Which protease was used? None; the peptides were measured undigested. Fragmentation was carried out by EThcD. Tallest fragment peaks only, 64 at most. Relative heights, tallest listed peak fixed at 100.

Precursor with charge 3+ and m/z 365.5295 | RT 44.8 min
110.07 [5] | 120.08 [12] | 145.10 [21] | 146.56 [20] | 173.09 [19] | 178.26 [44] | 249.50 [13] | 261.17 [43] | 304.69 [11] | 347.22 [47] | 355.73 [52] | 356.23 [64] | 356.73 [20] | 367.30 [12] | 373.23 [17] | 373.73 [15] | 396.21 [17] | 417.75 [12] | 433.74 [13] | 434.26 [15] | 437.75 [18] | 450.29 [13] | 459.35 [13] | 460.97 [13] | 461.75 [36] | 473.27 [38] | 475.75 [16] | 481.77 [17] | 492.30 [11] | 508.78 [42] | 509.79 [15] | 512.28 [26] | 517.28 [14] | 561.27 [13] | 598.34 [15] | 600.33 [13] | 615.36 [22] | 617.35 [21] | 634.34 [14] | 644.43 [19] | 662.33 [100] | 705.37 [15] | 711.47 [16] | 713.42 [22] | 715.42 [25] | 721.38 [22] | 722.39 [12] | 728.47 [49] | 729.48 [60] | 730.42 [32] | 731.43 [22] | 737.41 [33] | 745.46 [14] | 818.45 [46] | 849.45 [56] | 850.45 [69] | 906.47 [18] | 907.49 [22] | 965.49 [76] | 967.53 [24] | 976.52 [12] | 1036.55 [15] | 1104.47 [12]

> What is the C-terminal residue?
The residue is lysine (K).

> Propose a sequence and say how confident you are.
ATGQWTRFK
Conf.: high
Alternative assignments: -

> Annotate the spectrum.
{"y3": 450.29, "y5": 737.41, "y7^2": 461.75, "y8^2": 512.28, "z3": 434.26, "z5": 721.38, "z6": 849.45, "z7": 906.47, "b2": 173.09, "c5": 561.27, "c6": 662.33, "c8": 965.49, "z5+1": 722.39, "z6+1": 850.45, "a2": 145.10, "imm(F)": 120.08}